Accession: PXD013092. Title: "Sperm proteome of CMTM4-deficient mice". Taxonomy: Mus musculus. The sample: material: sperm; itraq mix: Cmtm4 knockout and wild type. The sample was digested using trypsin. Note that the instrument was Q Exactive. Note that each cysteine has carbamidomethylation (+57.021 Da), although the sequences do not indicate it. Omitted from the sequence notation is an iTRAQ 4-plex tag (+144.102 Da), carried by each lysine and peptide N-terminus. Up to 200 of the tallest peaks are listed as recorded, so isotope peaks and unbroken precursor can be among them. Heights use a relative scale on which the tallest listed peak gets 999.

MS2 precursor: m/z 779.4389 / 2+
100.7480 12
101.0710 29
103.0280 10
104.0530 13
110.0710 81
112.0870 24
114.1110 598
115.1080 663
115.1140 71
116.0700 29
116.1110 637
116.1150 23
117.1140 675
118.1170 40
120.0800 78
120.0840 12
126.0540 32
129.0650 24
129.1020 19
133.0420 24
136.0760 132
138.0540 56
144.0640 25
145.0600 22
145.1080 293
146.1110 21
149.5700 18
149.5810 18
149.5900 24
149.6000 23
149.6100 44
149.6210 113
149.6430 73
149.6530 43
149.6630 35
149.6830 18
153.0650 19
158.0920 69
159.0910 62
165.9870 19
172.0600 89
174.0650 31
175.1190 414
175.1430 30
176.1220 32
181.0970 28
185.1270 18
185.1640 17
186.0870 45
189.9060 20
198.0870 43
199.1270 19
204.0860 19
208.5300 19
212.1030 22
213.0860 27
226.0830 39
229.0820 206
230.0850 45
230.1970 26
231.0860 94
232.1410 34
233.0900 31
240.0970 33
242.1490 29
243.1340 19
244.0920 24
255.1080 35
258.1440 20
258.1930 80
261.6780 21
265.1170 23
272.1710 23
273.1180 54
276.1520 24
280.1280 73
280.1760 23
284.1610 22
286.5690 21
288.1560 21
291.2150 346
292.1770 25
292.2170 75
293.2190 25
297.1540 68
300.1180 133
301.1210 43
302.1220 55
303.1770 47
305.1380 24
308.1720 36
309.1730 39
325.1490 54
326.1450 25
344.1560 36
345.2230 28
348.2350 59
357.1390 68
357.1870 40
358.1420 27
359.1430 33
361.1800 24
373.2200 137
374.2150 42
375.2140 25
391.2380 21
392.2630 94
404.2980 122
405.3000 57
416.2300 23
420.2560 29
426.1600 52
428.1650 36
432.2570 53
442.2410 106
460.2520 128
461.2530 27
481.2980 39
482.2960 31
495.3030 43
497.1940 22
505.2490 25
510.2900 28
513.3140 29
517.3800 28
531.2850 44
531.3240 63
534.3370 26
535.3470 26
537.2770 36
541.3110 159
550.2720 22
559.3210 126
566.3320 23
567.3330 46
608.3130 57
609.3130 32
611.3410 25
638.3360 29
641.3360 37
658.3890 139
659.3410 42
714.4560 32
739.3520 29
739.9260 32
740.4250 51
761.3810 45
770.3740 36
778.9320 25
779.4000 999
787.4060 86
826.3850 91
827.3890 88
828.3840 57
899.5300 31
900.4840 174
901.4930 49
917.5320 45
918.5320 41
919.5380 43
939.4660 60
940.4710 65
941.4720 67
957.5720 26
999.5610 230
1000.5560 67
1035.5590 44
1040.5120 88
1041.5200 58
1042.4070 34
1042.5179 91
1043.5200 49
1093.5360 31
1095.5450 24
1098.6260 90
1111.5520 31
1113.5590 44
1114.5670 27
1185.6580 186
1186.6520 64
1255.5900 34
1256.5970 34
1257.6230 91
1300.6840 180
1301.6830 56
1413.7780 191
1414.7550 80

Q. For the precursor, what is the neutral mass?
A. M = (m/z − 1.00728) × 2 = 1556.863 Da.

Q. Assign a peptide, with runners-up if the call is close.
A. LDSVVLQQGLADR 0.99

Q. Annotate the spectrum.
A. immonium Q 101.0710, immonium R-NH3 112.0870, tag reporter 114.1110, tag reporter 115.1080, tag reporter 115.1140, tag reporter 116.1110, tag reporter 116.1150, tag reporter 117.1140, tag reporter iso1 118.1170, intact tag 145.1080, intact tag iso1 146.1110, y1-NH3 158.0920, y1 175.1190, y1 iso1 176.1220, a1 230.1970, internal GLA 242.1490, b1 258.1930, y2-NH3 273.1180, y3-NH3 344.1560, a2 345.2230, y3 361.1800, b2 373.2200, a3 432.2570, b3-H2O 442.2410, b3 460.2520, b3 iso1 461.2530, y5 531.2850, a4 531.3240, b4-H2O 541.3110, b4 559.3210, y6-H2O 641.3360, b5 658.3890, y6 659.3410, y7-NH3 770.3740, y7 787.4060, b7 899.5300, y8 900.4840, y8 iso1 901.4930, y9 999.5610, y9 iso1 1000.5560, y10 1098.6260, y11 1185.6580, y11 iso1 1186.6520, y12 1300.6840, y12 iso1 1301.6830